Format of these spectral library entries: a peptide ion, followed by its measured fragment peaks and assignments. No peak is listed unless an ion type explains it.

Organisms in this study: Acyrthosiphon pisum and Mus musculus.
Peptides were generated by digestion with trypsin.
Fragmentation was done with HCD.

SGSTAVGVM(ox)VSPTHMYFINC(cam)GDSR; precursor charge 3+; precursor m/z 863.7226
	110.071  82 [immonium H]
	117.066  13 [a2]
	120.081  36 [immonium F]
	133.043  9 [immonium C(cam)]
	136.076  71 [immonium Y]
	145.061  30 [b2]
	175.119  36 [y1]
	214.082  25 [b3-H2O]
	232.093  12 [b3]
	262.151  100 [y2]
	304.133  36 [internal GVM(ox)]
	315.130  26 [b4-H2O]
	334.143  9 [internal M(ox)VS]
	386.168  37 [b5-H2O]
	403.201  13 [internal VGVM(ox)]
	404.178  24 [b5]
	594.231  11 [y5]
	700.300  13 [y11++]
	700.799  15 [y11++ isotope]
	708.274  35 [y6]
	799.346  13 [y13++]
	799.849  23 [y13++ isotope]
	821.359  28 [y7]
	842.865  11 [y14++]
	968.427  40 [y8]
	1131.491  63 [y9]
	1262.529  41 [y10]
	1263.533  51 [y10 isotope]
	1399.587  16 [y11]
	1400.593  24 [y11 isotope]
	1597.687  31 [y13]
	1684.719  14 [y14]
	1685.722  28 [y14 isotope]
P(correct): 99%

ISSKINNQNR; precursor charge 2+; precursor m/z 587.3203
	112.087  4 [immonium R-NH3]
	158.092  5 [y1-NH3]
	173.128  10 [a2]
	175.119  17 [y1]
	183.113  5 [b2-H2O]
	198.124  8 [internal SK-H2O]
	201.123  6 [b2]
	216.134  26 [internal SK]
	285.155  3 [internal SSK-H2O]
	289.161  6 [y2]
	303.166  9 [internal SSK]
	329.218  3 [internal SKI]
	398.239  5 [b4-H2O]
	416.250  8 [b4]
	417.220  7 [y3]
	435.234  6 [y7-NH3++]
	443.746  19 [y7++]
	478.259  3 [y8-H2O++]
	487.263  14 [y8++]
	501.340  3 [a5]
	514.236  5 [y4-NH3]
	522.265  12 [y9-NH3++]
	529.334  4 [b5]
	530.779  15 [y9++]
	531.264  10 [y4]
	578.313  3 [precursor-H2O++]
	578.806  3 [precursor-NH3++]
	628.280  7 [y5-NH3]
	645.306  84 [y5]
	741.363  9 [y6-NH3]
	758.390  100 [y6]
	886.485  11 [y7]
	956.486  4 [y8-NH3]
	973.516  31 [y8]
	1042.538  3 [y9-H2O]
	1043.524  6 [y9-NH3]
	1060.549  29 [y9]
P(correct): 99%